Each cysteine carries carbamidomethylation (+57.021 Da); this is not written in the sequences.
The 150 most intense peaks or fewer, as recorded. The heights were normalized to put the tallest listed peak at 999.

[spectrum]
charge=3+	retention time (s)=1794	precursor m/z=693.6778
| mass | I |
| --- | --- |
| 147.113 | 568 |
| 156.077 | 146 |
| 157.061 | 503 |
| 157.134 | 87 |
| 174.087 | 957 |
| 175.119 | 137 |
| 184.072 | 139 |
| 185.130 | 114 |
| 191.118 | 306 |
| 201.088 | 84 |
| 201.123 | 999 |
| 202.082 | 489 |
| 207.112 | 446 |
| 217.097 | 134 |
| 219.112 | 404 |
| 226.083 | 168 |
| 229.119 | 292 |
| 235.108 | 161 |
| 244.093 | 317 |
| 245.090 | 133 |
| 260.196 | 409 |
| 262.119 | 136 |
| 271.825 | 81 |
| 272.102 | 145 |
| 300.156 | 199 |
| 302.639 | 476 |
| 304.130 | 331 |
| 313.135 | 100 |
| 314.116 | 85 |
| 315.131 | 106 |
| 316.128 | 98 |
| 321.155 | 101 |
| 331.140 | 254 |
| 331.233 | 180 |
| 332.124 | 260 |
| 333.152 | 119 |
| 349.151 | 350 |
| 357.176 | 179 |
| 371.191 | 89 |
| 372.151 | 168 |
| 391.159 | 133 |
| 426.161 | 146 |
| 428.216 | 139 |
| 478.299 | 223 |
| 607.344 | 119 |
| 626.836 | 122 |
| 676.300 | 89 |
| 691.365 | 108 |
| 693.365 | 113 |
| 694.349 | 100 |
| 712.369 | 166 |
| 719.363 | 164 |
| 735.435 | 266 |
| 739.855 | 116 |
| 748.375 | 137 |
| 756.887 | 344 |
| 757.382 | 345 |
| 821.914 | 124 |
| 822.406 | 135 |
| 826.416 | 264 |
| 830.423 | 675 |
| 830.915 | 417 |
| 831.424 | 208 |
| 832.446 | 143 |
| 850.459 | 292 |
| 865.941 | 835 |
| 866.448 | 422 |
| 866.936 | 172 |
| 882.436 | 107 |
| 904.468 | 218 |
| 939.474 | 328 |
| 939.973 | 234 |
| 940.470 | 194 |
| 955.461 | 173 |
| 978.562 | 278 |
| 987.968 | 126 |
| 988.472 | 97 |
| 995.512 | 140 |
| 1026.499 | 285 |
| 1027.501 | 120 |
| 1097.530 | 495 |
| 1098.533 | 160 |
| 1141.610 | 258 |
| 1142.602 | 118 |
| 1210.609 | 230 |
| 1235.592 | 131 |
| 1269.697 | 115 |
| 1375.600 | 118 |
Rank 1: NSFAFNEQYKDKEFALK (secure, 99%)
Chemical formula: C96H139N23O29
Share of listed intensity explained: 55%
Bond coverage: 14 of 16
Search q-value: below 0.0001
From protein: Inorganic pyrophosphatase (EmuJ_000487400, A0A068Y611)
Position in protein: 202-218
Ions assigned: 147.113 is y1; 157.134 is int. AL-CO; 174.087 is a2; 184.072 is b2-H2O; 185.130 is int. AL; 191.118 is int. FA-CO; 202.082 is b2; 207.112 is int. SF-CO; 217.097 is int. SF-H2O; 219.112 is int. FA; 226.083 is int. NE-H2O; 235.108 is int. SF; 244.093 is int. NE; 260.196 is y2; 262.119 is int. FN; 321.155 is a3; 331.140 is b3-H2O; 331.233 is y3; 332.124 is b3-NH3; 333.152 is int. AFN; 349.151 is b3; 372.151 is int. NEQ; 391.159 is int. FNE; 478.299 is y4; 607.344 is y5; 626.836 is y10-NH3(2+); 735.435 is y6; 748.375 is y12-NH3(2+); 756.887 is y12(2+); 821.914 is y13-NH3(2+); 830.423 is y13(2+); 832.446 is y7-H2O; 850.459 is y7; 865.941 is y14(2+); 866.448 is y14(2+) isotope; 939.474 is y15(2+); 939.973 is y15(2+) isotope; 940.470 is y15(2+) 2nd isotope; 978.562 is y8; 1141.610 is y9; 1269.697 is y10

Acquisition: The sample derives from Echinococcus multilocularis. Recorded for this sample: material: metacestode vesicle tissue; method: nanoLC C18, Q Exactive, data-dependent label-free. Digest: trypsin. Spectra were acquired by HCD fragmentation.